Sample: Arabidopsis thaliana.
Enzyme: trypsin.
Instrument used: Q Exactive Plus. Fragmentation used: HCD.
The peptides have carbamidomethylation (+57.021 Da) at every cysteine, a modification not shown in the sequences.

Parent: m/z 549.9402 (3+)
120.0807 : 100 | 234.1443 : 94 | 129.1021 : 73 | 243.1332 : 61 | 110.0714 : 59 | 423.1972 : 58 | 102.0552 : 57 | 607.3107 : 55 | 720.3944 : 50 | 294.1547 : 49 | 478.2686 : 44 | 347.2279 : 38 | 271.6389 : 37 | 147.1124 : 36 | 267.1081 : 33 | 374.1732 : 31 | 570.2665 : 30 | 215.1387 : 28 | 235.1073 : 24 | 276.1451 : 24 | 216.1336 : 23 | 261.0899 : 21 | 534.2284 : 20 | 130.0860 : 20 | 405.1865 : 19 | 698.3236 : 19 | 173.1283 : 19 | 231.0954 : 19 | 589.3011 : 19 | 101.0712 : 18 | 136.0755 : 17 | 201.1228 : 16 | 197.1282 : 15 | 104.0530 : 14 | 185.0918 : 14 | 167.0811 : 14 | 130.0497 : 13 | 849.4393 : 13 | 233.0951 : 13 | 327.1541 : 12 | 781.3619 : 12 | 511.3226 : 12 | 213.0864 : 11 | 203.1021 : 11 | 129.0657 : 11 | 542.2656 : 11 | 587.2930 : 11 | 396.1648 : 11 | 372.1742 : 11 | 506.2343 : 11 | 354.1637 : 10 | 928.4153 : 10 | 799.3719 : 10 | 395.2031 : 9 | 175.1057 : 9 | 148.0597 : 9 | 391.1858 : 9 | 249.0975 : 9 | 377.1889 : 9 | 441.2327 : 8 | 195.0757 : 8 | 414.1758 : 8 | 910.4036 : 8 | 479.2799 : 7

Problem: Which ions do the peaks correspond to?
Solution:
147.1124 → y(1) +K
234.1443 → y(2) +S
347.2279 → y(3) +L
478.2686 → y(4) +M
607.3107 → y(5) +E
720.3944 → y(6) +I
849.4393 → y(7) +E
294.1547 → b(3) +GVH
423.1972 → b(4) +E
570.2665 → b(5) +F
698.3236 → b(6) +Q
799.3719 → b(7) +T
928.4153 → b(8) +E
130.0860 → y(1)-NH3
216.1336 → y(2)-H2O
589.3011 → y(5)-H2O
276.1451 → b(3)-H2O
405.1865 → b(4)-H2O
781.3619 → b(7)-H2O
391.1858 → b(7)-H2O^2+
910.4036 → b(8)-H2O
129.1021 → a(2)
395.2031 → a(4)
173.1283 → int LS-CO
201.1228 → int LS
203.1021 → int TE-CO
213.0864 → int TE-H2O
215.1387 → int EI-CO
231.0954 → int TE
233.0951 → int EM-CO
243.1332 → int EI
249.0975 → int HE-H2O
261.0899 → int EM
267.1081 → int HE
354.1637 → int EIE-H2O
372.1742 → int EIE
374.1732 → int IEM
396.1648 → int HEF-H2O
414.1758 → int HEF
101.0712 → imm Q
102.0552 → imm E
104.0530 → imm M
110.0714 → imm H
120.0807 → imm F

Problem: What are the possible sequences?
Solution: GVHEFQTEIEMLSK
Probability: 99%

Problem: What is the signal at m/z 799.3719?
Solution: m/z 799.3719 corresponds to b(7), i.e. the first 7 residues (GVHEFQT), charge 1+.

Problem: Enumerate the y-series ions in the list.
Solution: y1, y2, y3, y4, y5, y6 and y7.